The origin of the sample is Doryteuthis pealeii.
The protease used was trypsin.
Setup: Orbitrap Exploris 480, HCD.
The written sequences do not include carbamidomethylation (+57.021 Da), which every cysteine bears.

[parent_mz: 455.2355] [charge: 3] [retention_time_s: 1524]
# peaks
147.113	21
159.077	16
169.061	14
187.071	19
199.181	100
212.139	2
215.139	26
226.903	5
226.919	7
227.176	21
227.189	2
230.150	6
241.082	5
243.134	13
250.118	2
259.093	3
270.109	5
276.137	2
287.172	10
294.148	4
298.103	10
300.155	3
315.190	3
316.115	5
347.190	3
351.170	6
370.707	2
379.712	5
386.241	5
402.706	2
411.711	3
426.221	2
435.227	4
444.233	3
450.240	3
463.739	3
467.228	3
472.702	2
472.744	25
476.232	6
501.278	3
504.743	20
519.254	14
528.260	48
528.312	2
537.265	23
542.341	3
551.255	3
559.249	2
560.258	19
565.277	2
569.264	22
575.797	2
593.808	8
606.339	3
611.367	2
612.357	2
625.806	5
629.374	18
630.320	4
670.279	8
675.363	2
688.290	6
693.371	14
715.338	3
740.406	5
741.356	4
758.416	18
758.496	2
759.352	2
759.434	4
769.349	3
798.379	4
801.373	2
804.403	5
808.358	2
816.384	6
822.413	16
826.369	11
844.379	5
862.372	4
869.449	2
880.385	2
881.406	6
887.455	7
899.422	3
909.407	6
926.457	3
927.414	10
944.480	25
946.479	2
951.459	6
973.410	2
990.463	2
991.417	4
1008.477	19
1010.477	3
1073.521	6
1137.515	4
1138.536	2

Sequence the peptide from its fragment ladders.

The precursor at m/z 455.2355, charge 3+, has a neutral mass of 1362.685 Da.

y series read C-terminus first; origin at water plus a proton (19.018):
y1 147.113: +128.095 = K
y2 294.148: +147.035 = M(+15.99)
y3 351.170: +57.022 = G
y4 450.240: +99.070 = V
y5 606.339: +156.099 = R
y6 693.371: +87.032 = S
y7 822.413: +129.042 = E
y8 951.459: +129.046 = E
y9 1008.477: +57.018 = G
y10 1137.515: +129.038 = E
End of the y ladder to MH+: 226.18 = maybe L/I + L/I

So far the sequence reads (226.18 Da)EGEESRVGM[Oxidation]K, with masses in place of the unread parts.

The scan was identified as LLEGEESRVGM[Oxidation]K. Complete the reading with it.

LL accounts for the 226.18 gap (calc. 226.168).
Calculated mass 1362.681 Da; observed 1362.685 Da.

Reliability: confident, 99%
Explained peaks:
y1 147.113
y2 294.148
y3 351.170
y4 450.240
y5 606.339
y6 693.371
y6++ 347.190
y7 822.413
y7++ 411.711
y8 951.459
y8++ 476.232
y9 1008.477
y9++ 504.743
y10 1137.515
y10++ 569.264
y11++ 625.806
b2 227.176
y2-CH4SO 230.150
y2-H2O 276.137
y3-CH4SO 287.172
y4-CH4SO 386.241
y5-CH4SO 542.341
y6-CH4SO 629.374
y6-H2O 675.363
y6-CH4SO++ 315.190
y7-CH4SO 758.416
y7-H2O 804.403
y7-CH4SO++ 379.712
y7-H2O++ 402.706
y8-CH4SO 887.455
y8-CH4SO++ 444.233
y8-H2O++ 467.228
y9-CH4SO 944.480
y9-H2O 990.463
y9-CH4SO++ 472.744
y10-CH4SO 1073.521
y10-CH4SO++ 537.265
y10-H2O++ 560.258
y11-CH4SO++ 593.808
a2 199.181
int(EGE-H2O) 298.103
int(LEG) 300.155
int(EGE) 316.115